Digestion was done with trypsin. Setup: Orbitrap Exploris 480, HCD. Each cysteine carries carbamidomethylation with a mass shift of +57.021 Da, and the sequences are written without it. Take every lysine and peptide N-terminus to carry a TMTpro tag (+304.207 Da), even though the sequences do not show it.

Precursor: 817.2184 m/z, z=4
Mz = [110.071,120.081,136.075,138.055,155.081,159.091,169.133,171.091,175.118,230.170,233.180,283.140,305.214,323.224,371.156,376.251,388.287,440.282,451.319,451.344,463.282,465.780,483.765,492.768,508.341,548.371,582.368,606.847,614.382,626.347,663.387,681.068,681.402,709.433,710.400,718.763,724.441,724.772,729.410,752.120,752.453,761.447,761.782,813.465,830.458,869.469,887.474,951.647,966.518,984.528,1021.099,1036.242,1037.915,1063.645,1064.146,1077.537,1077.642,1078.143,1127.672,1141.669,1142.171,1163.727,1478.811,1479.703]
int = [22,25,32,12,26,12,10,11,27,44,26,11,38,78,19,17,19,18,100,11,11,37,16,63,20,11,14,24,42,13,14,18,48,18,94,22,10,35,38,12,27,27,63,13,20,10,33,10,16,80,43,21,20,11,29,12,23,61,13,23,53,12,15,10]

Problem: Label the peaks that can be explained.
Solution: 451.32 -> y1 +K, 614.38 -> y2 +Y, 729.41 -> y3 +D, 830.46 -> y4 +T, 887.47 -> y5 +G, 984.53 -> y6 +P, 492.77 -> y6²⁺, 951.65 -> b3 +TIK, 1163.73 -> b5 +PD, 582.37 -> b5²⁺, 1021.10 -> b13²⁺, 681.07 -> b13³⁺, 1077.64 -> b14²⁺ +L, 718.76 -> b14³⁺, 1141.67 -> b15²⁺ +Q, 761.45 -> b15³⁺, 869.47 -> y5-H2O, 966.52 -> y6-H2O, 483.77 -> y6-H2O²⁺, 1478.81 -> y11-H2O, 283.14 -> internal QPG, 371.16 -> internal PGTD, 136.08 -> Imm-Y, 305.21 -> tag ion, 761.78 -> b15³⁺ 13C, 1142.17 -> b15²⁺ 13C

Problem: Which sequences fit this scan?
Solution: TIKPDVRSYTITGLQPGTDYK
Chance of being right: 99%

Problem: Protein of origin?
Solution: Fibronectin (FN1, P02751), residues 1951 to 1971.

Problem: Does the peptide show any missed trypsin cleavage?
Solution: 1 (after R7).

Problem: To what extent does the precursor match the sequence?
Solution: We calculate m/z 817.2208, so the error is -2.9 ppm.

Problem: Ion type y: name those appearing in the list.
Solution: y1, y2, y3, y4, y5 and y6.